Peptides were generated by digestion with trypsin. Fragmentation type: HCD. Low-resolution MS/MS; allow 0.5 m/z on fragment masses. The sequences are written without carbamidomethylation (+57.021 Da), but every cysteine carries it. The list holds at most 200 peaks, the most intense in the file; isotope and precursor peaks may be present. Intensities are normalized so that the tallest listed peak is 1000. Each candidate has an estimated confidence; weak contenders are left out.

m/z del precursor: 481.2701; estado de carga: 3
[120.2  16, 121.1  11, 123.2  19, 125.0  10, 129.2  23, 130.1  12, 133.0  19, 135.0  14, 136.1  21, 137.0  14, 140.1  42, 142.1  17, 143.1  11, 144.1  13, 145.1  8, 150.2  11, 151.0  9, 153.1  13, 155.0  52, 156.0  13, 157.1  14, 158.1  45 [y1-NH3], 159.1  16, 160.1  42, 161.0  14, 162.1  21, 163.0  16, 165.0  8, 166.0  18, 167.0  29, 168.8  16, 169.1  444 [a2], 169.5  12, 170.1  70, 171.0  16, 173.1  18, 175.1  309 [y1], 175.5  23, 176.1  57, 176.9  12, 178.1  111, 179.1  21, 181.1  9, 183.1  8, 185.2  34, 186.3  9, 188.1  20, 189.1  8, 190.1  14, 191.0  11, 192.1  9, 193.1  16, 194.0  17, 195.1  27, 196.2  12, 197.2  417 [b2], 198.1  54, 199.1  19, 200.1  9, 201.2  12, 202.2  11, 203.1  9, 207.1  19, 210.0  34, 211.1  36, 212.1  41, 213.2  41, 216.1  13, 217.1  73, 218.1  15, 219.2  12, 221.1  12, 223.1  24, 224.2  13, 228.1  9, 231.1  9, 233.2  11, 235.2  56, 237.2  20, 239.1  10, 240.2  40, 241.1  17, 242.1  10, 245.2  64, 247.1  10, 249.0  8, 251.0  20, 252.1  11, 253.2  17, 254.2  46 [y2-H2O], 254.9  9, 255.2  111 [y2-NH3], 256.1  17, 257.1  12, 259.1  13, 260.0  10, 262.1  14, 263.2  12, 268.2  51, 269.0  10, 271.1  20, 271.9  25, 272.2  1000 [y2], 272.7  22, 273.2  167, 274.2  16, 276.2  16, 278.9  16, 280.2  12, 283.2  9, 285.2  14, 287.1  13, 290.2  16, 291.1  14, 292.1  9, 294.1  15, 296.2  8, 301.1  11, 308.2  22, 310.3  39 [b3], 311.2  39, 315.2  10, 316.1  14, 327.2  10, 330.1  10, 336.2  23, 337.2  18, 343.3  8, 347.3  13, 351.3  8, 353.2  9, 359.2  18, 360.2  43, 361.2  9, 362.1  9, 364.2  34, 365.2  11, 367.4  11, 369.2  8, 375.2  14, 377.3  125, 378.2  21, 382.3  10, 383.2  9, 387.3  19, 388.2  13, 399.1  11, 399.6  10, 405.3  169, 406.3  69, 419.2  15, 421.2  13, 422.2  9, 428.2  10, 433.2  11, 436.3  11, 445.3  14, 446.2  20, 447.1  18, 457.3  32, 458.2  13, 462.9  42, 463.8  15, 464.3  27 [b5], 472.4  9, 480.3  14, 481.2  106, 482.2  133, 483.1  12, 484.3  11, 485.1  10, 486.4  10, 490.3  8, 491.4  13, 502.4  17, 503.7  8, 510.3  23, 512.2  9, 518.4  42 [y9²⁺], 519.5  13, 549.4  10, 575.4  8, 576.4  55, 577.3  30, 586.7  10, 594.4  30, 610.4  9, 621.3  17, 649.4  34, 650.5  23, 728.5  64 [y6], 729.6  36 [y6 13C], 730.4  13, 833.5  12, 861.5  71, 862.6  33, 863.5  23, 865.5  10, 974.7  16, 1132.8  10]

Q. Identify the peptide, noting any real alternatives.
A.
1. PVIPGIHPFPDPR, probability 99%

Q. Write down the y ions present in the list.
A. y1, y2, y6 and y9.

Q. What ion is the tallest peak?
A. Identity of m/z 272.2: y2 - the last 2 residues (PR), charge 1+.

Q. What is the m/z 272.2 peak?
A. mz=272.2; ion=y2; description=the last 2 residues (PR), charge 1+